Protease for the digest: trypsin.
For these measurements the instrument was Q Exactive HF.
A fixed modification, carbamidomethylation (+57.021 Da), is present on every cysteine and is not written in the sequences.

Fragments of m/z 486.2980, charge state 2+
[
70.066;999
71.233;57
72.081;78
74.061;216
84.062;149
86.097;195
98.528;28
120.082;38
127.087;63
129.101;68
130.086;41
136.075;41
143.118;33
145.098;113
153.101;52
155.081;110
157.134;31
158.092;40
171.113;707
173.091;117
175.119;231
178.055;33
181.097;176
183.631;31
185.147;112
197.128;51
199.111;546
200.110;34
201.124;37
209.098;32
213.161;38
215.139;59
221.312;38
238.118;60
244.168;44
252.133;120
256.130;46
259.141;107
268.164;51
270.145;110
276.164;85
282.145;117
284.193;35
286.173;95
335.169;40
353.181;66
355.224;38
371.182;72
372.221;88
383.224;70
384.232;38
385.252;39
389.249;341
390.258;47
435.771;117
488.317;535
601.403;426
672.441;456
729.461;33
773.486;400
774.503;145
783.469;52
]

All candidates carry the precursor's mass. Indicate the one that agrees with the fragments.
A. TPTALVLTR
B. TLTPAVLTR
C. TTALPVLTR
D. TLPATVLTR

Option A: TPTALVLTR. Matching the b and y ions to the spectrum gives 9 for A, 6 for B, 6 for C and 7 for D.

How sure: 99%
Labelled peaks: immonium P = 70.066 | a2 = 171.113 | b2 = 199.111 | y4 = 488.317 | y6 = 672.441 | y5 = 601.403 | y7 = 773.486 | y3 = 389.249 | y1 = 175.119 | a1 = 74.061 | immonium L/I = 86.097 | b2-H2O = 181.097 | int PTA-H2O = 252.133 | y8^2 = 435.771 | int TA = 173.091 | b3-H2O = 282.145 | int TA-CO = 145.098 | int TA-H2O = 155.081 | int PTA = 270.145 | y2-NH3 = 259.141 | int TAL = 286.173 | y3-NH3 = 372.221 | y2 = 276.164 | immonium V = 72.081 | b4-H2O = 353.181 | int LT = 215.139 | int TAL-H2O = 268.164 | int LT-H2O = 197.128 | y1-NH3 = 158.092 | int LV = 213.161